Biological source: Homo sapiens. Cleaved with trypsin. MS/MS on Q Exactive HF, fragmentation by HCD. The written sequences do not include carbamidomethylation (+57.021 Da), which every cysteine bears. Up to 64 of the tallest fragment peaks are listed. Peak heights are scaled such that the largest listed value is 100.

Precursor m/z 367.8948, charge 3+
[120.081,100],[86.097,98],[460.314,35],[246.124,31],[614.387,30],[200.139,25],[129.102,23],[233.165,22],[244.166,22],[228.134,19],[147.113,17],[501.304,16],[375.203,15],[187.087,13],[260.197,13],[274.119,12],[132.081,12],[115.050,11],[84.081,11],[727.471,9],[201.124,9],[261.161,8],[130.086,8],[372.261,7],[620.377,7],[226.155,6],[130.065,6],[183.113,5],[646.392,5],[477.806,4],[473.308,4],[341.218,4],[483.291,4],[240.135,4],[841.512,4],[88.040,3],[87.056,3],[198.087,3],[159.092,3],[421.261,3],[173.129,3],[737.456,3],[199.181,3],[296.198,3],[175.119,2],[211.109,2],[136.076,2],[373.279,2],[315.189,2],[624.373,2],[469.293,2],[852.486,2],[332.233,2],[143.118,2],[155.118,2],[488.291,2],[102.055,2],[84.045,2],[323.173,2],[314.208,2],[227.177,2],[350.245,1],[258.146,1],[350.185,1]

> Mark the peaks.
- y1, 147.113
- y2, 244.166
- y3, 372.261
- y4, 501.304
- y5, 614.387
- y6, 727.471
- y7, 841.512
- y7++, 421.261
- y8++, 477.806
- b2, 261.161
- b3, 375.203
- b4, 488.291
- y1-H2O, 129.102
- y1-NH3, 130.086
- y2-H2O, 226.155
- y4-H2O, 483.291
- y8-NH3++, 469.293
- a2, 233.165
- IL-CO internal, 199.181
- LN-CO internal, 200.139
- IL internal, 227.177
- LN internal, 228.134
- EK-H2O internal, 240.135
- EK internal, 258.146
- LNI internal, 341.218
- imm(E-H2O), 84.045
- imm(K-NH3), 84.081
- imm(L/I), 86.097
- imm(N), 87.056
- imm(E), 102.055
- imm(F), 120.081

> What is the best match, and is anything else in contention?
FLNILEKPK [almost certain]

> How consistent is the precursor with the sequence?
Calculated m/z: 367.8937; error: +2.9 ppm.